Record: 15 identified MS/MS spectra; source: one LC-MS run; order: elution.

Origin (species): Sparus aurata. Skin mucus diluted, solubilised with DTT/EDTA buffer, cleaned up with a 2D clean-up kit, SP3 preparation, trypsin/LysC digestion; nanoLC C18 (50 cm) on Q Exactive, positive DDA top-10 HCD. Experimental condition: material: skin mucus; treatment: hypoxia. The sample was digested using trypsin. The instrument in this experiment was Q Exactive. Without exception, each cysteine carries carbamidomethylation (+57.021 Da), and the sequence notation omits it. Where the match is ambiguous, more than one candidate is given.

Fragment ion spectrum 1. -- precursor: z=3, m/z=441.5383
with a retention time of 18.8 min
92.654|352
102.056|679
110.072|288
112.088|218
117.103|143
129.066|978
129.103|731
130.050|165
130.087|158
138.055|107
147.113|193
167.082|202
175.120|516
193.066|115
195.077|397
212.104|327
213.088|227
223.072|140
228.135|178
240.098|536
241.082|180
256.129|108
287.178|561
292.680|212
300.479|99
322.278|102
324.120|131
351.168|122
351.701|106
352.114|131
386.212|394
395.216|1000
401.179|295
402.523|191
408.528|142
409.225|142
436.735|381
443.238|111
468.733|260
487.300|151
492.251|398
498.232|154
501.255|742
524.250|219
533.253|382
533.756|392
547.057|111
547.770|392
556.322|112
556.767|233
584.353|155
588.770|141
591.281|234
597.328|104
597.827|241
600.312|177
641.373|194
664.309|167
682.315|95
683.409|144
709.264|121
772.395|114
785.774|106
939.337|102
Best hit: EQEM[Oxidation]SELRER
Match probability: 0.99
PTMs: oxidation on M4; Calculated monoisotopic mass: 1321.5932 Da; Protein's organism: Sparus aurata
Fragment annotation: 395.216 = y(6)++, 501.255 = y(8)-CH4SO++, 102.056 = a(1), 287.178 = y(4)++, 240.098 = b(2)-H2O, 175.120 = y(1), 386.212 = y(6)-H2O++, 533.756 = y(8)++ iso1, 533.253 = y(8)++, 436.735 = y(7)-CH4SO++, 468.733 = y(7)++, 524.250 = y(8)-H2O++, 112.088 = immonium R-NH3, 241.082 = b(2)-NH3, 588.770 = y(9)-NH3++, 772.395 = y(6)-NH3, 556.322 = y(4)-NH3, 443.238 = y(3)-NH3, 351.701 = y(5)++

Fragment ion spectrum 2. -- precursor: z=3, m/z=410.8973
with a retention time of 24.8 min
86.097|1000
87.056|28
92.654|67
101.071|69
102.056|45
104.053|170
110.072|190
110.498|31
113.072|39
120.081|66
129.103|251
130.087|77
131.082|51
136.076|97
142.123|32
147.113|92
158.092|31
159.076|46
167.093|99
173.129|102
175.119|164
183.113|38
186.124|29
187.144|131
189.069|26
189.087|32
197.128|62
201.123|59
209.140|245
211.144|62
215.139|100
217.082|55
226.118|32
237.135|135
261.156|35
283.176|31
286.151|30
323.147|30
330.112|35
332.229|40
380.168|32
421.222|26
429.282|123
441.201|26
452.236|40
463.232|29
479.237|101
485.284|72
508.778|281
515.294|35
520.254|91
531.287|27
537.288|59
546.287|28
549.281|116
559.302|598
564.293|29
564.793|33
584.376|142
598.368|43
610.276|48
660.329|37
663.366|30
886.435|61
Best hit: ITLSREEVQR
Match probability: 0.99
PTMs: none; Calculated monoisotopic mass: 1229.6728 Da; Protein's organism: Sparus aurata
Fragment annotation: 86.097 = immonium L/I, 559.302 = y(9)++, 508.778 = y(8)++, 175.119 = y(1), 187.144 = a(2), 173.129 = int. LS-CO, 215.139 = b(2), 101.071 = immonium Q, 197.128 = b(2)-H2O, 886.435 = y(7)-NH3, 201.123 = int. LS, 102.056 = immonium E, 452.236 = y(7)++, 183.113 = int. LS-H2O, 660.329 = y(5), 158.092 = y(1)-NH3, 286.151 = y(2)-NH3, 531.287 = y(4)

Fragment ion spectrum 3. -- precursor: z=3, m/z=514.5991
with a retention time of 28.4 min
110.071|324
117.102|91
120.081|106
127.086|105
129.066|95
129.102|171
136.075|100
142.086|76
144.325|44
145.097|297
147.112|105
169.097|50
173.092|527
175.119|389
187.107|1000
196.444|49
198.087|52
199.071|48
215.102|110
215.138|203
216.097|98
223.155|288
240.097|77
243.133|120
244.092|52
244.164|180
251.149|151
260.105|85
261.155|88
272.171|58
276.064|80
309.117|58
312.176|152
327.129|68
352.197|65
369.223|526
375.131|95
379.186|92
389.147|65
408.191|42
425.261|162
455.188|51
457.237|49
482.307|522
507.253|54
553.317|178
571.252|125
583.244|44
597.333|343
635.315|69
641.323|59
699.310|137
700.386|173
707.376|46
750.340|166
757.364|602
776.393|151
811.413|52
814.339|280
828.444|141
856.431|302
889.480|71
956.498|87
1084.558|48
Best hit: IEQSQQQFQIHR
Match probability: 0.99
PTMs: none; Calculated monoisotopic mass: 1540.7746 Da; Protein's organism: Sparus aurata
Fragment annotation: 175.119 = y(1), 110.071 = immonium H, 215.138 = a(2), 553.317 = y(4), 700.386 = y(5), 425.261 = y(3), 312.176 = y(2), 828.444 = y(6), 243.133 = b(2), 120.081 = immonium F, 956.498 = y(7), 641.323 = y(10)-H2O++, 811.413 = y(6)-NH3, 1084.558 = y(8)
Further peaks fit a co-eluting peptide: DVDGAYM[Oxidation]NK (2+), giving 147.112 = y(1), 215.102 = b(2), 261.155 = y(2), 408.191 = y(3), 571.252 = y(4), 699.310 = y(6), 814.339 = y(7)

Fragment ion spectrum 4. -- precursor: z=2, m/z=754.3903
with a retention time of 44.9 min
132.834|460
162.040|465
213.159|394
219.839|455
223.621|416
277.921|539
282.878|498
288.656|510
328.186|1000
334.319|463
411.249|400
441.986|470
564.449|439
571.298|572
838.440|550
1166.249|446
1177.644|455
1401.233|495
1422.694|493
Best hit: VLDINDNHPTLEK
Match probability: 0.90
PTMs: none; Calculated monoisotopic mass: 1506.7678 Da; Protein's organism: Sparus aurata
Fragment annotation: 328.186 = b(3), 838.440 = y(7), 213.159 = b(2)

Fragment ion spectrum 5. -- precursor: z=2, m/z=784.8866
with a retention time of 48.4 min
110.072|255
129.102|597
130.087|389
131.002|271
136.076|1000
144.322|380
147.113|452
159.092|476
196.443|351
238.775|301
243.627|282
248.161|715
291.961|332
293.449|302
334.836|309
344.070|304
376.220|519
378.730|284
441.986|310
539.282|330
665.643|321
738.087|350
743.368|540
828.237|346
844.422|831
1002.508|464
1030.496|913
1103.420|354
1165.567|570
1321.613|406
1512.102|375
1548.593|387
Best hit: SQRELETWYQTK
Match probability: 0.99
PTMs: none; Calculated monoisotopic mass: 1567.7631 Da; Protein's organism: Sparus aurata
Fragment annotation: 136.076 = immonium Y, 1030.496 = b(8), 844.422 = b(7), 248.161 = y(2), 129.102 = y(1)-H2O, 743.368 = b(6), 376.220 = y(3), 159.092 = immonium W, 147.113 = y(1), 1321.613 = b(10), 130.087 = y(1)-NH3, 539.282 = y(4)

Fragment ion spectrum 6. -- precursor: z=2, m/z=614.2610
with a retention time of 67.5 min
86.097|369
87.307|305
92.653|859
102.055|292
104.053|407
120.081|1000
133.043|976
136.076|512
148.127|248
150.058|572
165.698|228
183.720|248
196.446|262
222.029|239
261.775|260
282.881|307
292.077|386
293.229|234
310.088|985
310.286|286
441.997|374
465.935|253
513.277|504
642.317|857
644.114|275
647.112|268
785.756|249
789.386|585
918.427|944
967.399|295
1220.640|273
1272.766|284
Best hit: QRIDEFECM
Match probability: 0.99
PTMs: only the fixed ones; Calculated monoisotopic mass: 1226.5060 Da; Protein's organism: Sparus aurata
Fragment annotation: 120.081 = immonium F, 310.088 = y(2), 133.043 = immonium C(cam), 918.427 = b(7), 642.317 = b(5), 789.386 = b(6), 150.058 = y(1), 513.277 = b(4), 104.053 = immonium M, 292.077 = y(2)-H2O, 86.097 = immonium L/I, 102.055 = immonium E

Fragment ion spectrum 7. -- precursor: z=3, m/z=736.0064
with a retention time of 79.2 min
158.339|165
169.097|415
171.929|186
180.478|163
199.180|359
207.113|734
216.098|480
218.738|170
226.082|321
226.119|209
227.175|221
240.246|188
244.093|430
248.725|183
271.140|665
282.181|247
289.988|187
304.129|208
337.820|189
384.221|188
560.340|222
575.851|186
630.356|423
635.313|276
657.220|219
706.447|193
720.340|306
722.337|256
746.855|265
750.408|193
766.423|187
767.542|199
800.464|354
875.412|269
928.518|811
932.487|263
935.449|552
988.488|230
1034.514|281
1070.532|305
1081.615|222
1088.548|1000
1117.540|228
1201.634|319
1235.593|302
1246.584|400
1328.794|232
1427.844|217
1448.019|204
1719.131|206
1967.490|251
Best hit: NEDNLQGWNTVMEDKADVK
Match probability: 0.90
PTMs: none; Calculated monoisotopic mass: 2205.0008 Da; Protein's organism: Sparus aurata
Fragment annotation: 935.449 = y(8), 216.098 = a(2), 244.093 = b(2), 226.082 = b(2)-H2O, 1034.514 = y(9), 746.855 = y(13)++, 560.340 = y(5)

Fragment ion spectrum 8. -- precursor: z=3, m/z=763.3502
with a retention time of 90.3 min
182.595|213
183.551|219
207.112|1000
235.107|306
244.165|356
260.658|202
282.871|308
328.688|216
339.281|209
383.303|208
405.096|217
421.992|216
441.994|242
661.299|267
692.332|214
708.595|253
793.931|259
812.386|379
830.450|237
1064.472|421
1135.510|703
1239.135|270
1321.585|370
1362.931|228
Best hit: SFGTAQEFVWAHDSSQYATR
Match probability: 0.90
PTMs: none; Calculated monoisotopic mass: 2287.0294 Da; Protein's organism: Sparus aurata
Fragment annotation: 207.112 = a(2), 1135.510 = y(10), 1064.472 = y(9), 812.386 = y(7), 1321.585 = y(11), 235.107 = b(2), 661.299 = y(11)++

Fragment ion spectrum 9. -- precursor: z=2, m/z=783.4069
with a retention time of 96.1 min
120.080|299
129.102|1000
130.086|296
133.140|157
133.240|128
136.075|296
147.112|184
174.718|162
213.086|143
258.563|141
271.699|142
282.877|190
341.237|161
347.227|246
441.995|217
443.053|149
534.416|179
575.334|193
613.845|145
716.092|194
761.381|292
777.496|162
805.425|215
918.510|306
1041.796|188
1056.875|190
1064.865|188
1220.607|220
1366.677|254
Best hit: KAFDDAITELDSIK
Match probability: 0.90
PTMs: none; Calculated monoisotopic mass: 1564.7985 Da; Protein's organism: Sparus aurata
Fragment annotation: 129.102 = y(1)-H2O, 918.510 = y(8), 120.080 = immonium F, 130.086 = y(1)-NH3, 761.381 = b(7), 1366.677 = y(12), 347.227 = y(3), 805.425 = y(7), 575.334 = y(5), 147.112 = y(1)

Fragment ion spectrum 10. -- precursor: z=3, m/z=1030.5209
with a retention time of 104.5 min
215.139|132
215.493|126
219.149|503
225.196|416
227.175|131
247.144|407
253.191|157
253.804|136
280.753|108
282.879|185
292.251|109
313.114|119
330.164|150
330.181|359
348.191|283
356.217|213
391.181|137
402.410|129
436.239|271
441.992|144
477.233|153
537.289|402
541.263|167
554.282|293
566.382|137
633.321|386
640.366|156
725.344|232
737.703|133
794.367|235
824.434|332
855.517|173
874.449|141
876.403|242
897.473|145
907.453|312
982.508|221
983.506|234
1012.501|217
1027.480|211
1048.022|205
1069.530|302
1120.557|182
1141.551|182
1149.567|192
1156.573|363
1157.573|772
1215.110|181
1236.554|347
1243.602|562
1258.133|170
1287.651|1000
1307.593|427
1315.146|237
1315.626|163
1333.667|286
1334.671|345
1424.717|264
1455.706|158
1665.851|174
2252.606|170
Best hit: VFTLDSLGYEAEVGAIHPGGTTAAVGGKDEK
Match probability: 0.90
PTMs: none; Calculated monoisotopic mass: 3088.5353 Da; Protein's organism: Sparus aurata
Fragment annotation: 1287.651 = y(14), 1157.573 = y(24)++, 219.149 = a(2), 1307.593 = b(12)-H2O, 247.144 = b(2), 633.321 = y(6), 330.181 = b(3)-H2O, 824.434 = y(18)-H2O++, 348.191 = b(3), 1424.717 = b(13), 1315.146 = y(27)++, 1120.557 = y(23)-NH3++, 1665.851 = b(16), 477.233 = int. FTLD, 330.164 = int. TLD, 874.449 = y(9), 391.181 = y(3)

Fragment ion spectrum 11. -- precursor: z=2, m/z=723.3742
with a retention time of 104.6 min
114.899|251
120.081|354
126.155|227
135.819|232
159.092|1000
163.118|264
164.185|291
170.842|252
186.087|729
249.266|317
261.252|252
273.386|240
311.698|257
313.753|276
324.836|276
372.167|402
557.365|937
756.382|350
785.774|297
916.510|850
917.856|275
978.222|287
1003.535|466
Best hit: GQWASPFDPVLTK
Match probability: 0.90
PTMs: none; Calculated monoisotopic mass: 1444.7351 Da; Protein's organism: Sparus aurata
Fragment annotation: 159.092 = immonium W, 557.365 = y(5), 916.510 = y(8), 186.087 = b(2), 1003.535 = y(9), 372.167 = b(3), 120.081 = immonium F

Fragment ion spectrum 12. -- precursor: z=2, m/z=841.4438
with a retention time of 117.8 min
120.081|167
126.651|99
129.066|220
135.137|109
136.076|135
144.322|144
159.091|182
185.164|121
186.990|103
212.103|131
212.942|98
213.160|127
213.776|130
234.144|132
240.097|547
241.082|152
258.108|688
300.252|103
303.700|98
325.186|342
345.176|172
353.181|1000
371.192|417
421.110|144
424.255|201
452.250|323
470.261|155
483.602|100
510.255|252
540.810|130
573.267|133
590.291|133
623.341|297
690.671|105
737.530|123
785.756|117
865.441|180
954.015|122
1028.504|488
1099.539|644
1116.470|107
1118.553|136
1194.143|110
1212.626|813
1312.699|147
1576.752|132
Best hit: EQLVIAYNQLFESK
Match probability: 0.99
PTMs: none; Calculated monoisotopic mass: 1680.8723 Da; Protein's organism: Sparus aurata
Fragment annotation: 353.181 = b(3)-H2O, 1212.626 = y(10), 258.108 = b(2), 1099.539 = y(9), 240.097 = b(2)-H2O, 1028.504 = y(8), 371.192 = b(3), 452.250 = b(4)-H2O, 623.341 = y(5), 510.255 = y(4), 865.441 = y(7), 345.176 = y(3)-H2O, 120.081 = immonium F, 470.261 = b(4), 241.082 = b(2)-NH3, 136.076 = immonium Y, 234.144 = y(2), 213.160 = int. LV, 185.164 = int. LV-CO

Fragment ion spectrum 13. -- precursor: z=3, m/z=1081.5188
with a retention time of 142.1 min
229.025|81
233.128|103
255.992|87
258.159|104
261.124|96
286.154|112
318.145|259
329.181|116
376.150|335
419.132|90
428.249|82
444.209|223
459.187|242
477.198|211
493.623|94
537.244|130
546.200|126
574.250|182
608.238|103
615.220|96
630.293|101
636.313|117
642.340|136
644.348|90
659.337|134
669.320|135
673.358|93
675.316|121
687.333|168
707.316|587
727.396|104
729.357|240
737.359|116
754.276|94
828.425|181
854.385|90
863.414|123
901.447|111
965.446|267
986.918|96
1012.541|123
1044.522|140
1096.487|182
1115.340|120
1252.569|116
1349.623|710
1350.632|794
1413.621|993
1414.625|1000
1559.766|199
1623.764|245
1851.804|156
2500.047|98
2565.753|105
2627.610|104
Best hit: WVDTQVVLAMPYDTPIPGYMNNTVNTM[Oxidation]R
Match probability: 0.90
PTMs: oxidation on M27; Calculated monoisotopic mass: 3241.5246 Da; Protein's organism: Sparus aurata
Fragment annotation: 1414.625 = y(12) iso1, 1413.621 = y(12), 1350.632 = y(12)-CH4SO iso1, 1349.623 = y(12)-CH4SO, 707.316 = y(12)++, 376.150 = int. PYD, 965.446 = y(8), 318.145 = int. PGY, 1623.764 = y(14), 729.357 = b(6), 444.209 = int. VDTQ, 477.198 = int. PYDT, 1559.766 = y(14)-CH4SO, 1096.487 = y(9), 574.250 = int. PYDTP, 828.425 = b(7), 687.333 = int. PYDTPI, 537.244 = y(4), 1012.541 = b(9), 675.316 = y(12)-CH4SO++, 636.313 = y(5), 329.181 = int. TQV, 1252.569 = y(11)-CH4SO, 737.359 = y(6), 286.154 = b(2), 901.447 = y(8)-CH4SO, 258.159 = a(2), 630.293 = b(5), 673.358 = y(6)-CH4SO, 428.249 = int. TQVV

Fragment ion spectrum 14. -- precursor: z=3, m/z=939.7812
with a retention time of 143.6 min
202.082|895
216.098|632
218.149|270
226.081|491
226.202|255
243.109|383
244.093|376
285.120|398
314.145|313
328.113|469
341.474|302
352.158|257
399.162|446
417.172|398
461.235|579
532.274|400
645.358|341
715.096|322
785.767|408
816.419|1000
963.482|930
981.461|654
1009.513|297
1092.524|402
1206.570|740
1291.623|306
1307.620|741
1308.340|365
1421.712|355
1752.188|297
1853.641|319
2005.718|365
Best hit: SNTNPDDLGGLANQLTNEFGNLANEAK
Match probability: 0.90
PTMs: none; Calculated monoisotopic mass: 2816.3213 Da; Protein's organism: Sparus aurata
Fragment annotation: 816.419 = y(8), 963.482 = y(9), 202.082 = b(2), 1307.620 = y(12), 1206.570 = y(11), 216.098 = int. NT, 461.235 = y(4), 226.081 = int. NE-H2O, 328.113 = int. PDD, 399.162 = b(4)-H2O, 1092.524 = y(10), 532.274 = y(5), 417.172 = b(4), 285.120 = b(3)-H2O, 243.109 = int. NQ, 244.093 = int. NE, 645.358 = y(6), 314.145 = int. ANQ, 218.149 = y(2)

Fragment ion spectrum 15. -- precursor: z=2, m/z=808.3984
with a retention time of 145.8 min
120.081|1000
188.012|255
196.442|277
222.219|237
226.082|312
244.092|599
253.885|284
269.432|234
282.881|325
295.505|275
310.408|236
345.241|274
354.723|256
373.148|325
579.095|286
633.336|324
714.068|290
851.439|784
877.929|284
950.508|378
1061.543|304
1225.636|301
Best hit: ENFFQVFAPVFDR
Match probability: 0.90
PTMs: none; Calculated monoisotopic mass: 1614.7831 Da; Protein's organism: Sparus aurata
Fragment annotation: 120.081 = immonium F, 851.439 = y(7), 244.092 = b(2), 950.508 = y(8), 373.148 = b(3)-H2O, 633.336 = y(5), 226.082 = b(2)-H2O, 1061.543 = y(9)-NH3, 1225.636 = y(10)